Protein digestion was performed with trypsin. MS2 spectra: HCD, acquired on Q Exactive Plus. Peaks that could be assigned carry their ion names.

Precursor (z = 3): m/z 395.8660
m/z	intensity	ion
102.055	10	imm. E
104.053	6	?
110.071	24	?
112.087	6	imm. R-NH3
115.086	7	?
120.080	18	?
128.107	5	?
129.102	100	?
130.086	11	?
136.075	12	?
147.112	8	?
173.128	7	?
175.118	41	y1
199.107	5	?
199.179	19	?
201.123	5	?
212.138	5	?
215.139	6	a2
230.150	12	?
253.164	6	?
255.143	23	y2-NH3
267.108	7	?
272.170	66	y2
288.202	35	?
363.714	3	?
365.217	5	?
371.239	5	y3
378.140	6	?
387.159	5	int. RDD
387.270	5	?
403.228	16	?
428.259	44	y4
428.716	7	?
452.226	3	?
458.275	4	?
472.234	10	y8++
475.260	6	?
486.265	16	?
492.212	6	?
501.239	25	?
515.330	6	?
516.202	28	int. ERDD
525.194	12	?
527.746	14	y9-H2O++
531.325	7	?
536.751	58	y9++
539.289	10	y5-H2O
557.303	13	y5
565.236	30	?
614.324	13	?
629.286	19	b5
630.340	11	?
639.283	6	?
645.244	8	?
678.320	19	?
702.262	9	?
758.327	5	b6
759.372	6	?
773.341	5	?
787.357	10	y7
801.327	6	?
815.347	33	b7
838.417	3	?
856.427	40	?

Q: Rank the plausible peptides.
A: IERDDEGVPR, firm, 99%

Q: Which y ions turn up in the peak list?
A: y1, y2, y3, y4, y5, y7, y8 and y9.

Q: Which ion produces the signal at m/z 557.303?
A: The ion observed at m/z 557.303 is y5. It represents the last 5 residues (EGVPR), charge 1+.

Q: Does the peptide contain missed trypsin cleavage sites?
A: Missed cleavage count: 1; located after R3.

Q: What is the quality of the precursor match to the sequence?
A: With a calculated m/z of 395.8668, the error comes to -2.0 ppm.